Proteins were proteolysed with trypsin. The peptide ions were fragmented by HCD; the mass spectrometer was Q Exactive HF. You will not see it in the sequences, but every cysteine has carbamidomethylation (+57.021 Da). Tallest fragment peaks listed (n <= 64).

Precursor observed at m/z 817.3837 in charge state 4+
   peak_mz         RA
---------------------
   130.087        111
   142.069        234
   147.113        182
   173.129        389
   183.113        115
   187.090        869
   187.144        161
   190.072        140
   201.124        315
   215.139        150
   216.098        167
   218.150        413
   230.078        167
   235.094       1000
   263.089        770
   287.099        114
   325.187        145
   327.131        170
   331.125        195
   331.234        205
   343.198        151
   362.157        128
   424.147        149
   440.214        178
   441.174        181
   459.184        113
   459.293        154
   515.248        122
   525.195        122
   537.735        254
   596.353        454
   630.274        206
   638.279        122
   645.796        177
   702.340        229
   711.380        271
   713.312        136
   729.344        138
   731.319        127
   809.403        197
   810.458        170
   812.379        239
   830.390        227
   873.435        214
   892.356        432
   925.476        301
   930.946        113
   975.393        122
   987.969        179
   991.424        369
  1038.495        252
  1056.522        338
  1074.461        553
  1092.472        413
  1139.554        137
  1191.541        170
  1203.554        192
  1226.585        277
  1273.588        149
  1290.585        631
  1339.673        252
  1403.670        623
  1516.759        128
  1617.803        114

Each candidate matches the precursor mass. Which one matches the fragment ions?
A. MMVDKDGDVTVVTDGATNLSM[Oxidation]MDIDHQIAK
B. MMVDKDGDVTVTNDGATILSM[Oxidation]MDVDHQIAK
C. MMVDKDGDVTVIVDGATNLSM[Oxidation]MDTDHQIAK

(B)
Looking at matched b and y ions, we get 15 for A, 26 for B and 16 for C.

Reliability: 85%
Lower-ranked matches: MMVDKDGDVTVTNDGATILSMM[Oxidation]DVDHQIAK (prob. 15%)
Peak labels for the leading candidate:
130.087 → y1-NH3
147.113 → y1
187.144 → int TI-CO
201.124 → y2-NH3
215.139 → int TI
216.098 → int TN
218.150 → y2
230.078 → int ND
235.094 → a2
263.089 → b2
287.099 → int NDG
331.125 → int TND
331.234 → y3
343.198 → int VDK
362.157 → b3
459.293 → y4
537.735 → b10-H2O++
596.353 → y5
638.279 → b12-NH3++
645.796 → y11++
702.340 → y12++
711.380 → y6
809.403 → y14++
873.435 → y16++
892.356 → b8
925.476 → y8
930.946 → y17++
987.969 → y18++
991.424 → b9
1038.495 → y19++
1056.522 → y9
1074.461 → b10-H2O
1092.472 → b10
1139.554 → y10-CH4SO
1191.541 → b11
1203.554 → y10
1226.585 → y11-CH4SO
1290.585 → y11
1339.673 → y12-CH4SO
1403.670 → y12
1516.759 → y13
1617.803 → y14